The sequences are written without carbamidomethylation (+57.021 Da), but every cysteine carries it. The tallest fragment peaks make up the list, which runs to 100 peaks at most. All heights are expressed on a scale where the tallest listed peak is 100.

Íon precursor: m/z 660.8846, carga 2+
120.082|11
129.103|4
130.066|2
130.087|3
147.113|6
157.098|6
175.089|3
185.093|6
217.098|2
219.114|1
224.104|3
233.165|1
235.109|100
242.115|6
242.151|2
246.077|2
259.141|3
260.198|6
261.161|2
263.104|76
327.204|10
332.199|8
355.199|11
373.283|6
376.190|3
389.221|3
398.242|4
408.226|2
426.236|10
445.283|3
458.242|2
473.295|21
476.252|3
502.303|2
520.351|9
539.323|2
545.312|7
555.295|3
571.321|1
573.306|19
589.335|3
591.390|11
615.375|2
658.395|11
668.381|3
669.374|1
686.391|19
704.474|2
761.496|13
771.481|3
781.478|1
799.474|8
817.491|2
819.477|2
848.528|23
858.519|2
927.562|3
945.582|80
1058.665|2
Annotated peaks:
  147.113 y1 +K
  260.198 y2 +L
  373.283 y3 +L
  520.351 y4 +F
  591.390 y5 +A
  704.474 y6 +I
  761.496 y7 +G
  848.528 y8 +S
  945.582 y9 +P
  473.295 y9^2+
  1058.665 y10 +I
  263.104 b2 +DF
  376.190 b3 +I
  129.103 y1-18
  130.087 y1-17
  235.109 a2
  157.098 PS-28 internal
  185.093 PS internal
  219.114 AF internal
  224.104 PSG-18 internal
  233.165 FI-28 internal
  242.115 PSG internal
  242.151 GIA internal
  261.161 FI internal
  332.199 IAF internal
  355.199 IPSG internal
  389.221 GIAF internal
  426.236 PSGIA internal
  445.283 IAFL internal
  573.306 PSGIAF internal
  120.082 Imm-F
Rank 1: DFIPSGIAFLLK [firm, 99%]
PTMs: none; Formula: C65H101N13O16; Calculated monoisotopic mass: 1319.7489 Da; Error: +4.3 ppm; Explained intensity: 81%; Cleavages seen: 10 of 11; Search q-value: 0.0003

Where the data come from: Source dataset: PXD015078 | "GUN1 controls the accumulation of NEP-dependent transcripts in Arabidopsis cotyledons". Biological source: Arabidopsis thaliana. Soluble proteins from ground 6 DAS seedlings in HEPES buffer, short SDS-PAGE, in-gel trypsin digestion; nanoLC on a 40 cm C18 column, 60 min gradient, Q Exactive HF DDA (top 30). Sample details: strain: Col-0; genotype: wild type; material: seedlings (cotyledons); treatment: none (no lincomycin); time: 6 days after sowing; extract: soluble protein fraction. Cleaved with trypsin.